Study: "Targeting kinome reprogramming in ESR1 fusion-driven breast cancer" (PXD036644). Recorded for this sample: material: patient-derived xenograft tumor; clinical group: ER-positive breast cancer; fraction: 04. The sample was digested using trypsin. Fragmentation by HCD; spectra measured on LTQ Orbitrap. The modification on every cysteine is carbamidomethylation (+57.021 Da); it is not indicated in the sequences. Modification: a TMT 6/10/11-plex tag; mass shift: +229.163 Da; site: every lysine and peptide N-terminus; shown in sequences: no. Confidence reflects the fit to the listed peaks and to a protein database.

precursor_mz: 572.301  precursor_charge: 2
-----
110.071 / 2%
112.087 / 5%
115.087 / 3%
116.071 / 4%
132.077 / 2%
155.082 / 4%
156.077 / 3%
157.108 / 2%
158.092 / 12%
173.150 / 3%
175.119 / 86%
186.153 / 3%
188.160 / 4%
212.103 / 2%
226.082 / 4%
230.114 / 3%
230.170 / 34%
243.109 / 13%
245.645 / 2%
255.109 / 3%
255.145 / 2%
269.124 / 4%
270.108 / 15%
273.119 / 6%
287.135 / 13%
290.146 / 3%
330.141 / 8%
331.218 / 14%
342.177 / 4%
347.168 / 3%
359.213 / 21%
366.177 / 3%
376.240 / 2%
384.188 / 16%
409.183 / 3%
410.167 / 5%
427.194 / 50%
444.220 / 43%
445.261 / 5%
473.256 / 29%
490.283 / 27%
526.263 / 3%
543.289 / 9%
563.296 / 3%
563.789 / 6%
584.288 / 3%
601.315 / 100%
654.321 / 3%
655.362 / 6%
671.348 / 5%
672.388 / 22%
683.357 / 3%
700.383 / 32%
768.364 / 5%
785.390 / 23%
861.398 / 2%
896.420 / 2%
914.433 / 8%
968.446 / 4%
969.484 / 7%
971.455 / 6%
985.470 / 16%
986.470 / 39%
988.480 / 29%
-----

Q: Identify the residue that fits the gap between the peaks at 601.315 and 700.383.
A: Delta = 99.068; match: valine (V) (residue mass 99.068).

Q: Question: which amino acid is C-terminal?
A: It is arginine (R).

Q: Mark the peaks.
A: 112.087 -> imm. R-NH3, 155.082 -> internal PG, 157.108 -> y1-H2O, 158.092 -> y1-NH3, 175.119 -> y1, 230.170 -> cleaved tag, 243.109 -> internal NQ, 270.108 -> internal PGD, 273.119 -> y2-NH3, 290.146 -> y2, 330.141 -> y3-NH3, 331.218 -> a1, 342.177 -> internal NQV, 347.168 -> y3, 359.213 -> b1, 427.194 -> y4-NH3, 444.220 -> y4, 445.261 -> a2, 473.256 -> b2, 526.263 -> y5-NH3, 543.289 -> y5, 563.296 -> p-H2O 2+, 563.789 -> p-NH3 2+, 584.288 -> b3-NH3, 601.315 -> b3, 654.321 -> y6-NH3, 671.348 -> y6, 672.388 -> a4, 683.357 -> b4-NH3, 700.383 -> b4, 768.364 -> y7-NH3, 785.390 -> y7, 969.484 -> b7

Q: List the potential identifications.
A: ENQVPGDR (high, 99%)

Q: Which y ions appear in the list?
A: y1, y2, y3, y4, y5, y6 and y7.

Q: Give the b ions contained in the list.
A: b1, b2, b3, b4 and b7.

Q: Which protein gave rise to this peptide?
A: Calmegin (CLGN, O14967, Homo sapiens), residues 102 to 109; it is shared, with other genes numbering 1.

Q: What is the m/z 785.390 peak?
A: Peak at m/z 785.390, assigned y7: the last 7 residues (NQVPGDR), charge 1+.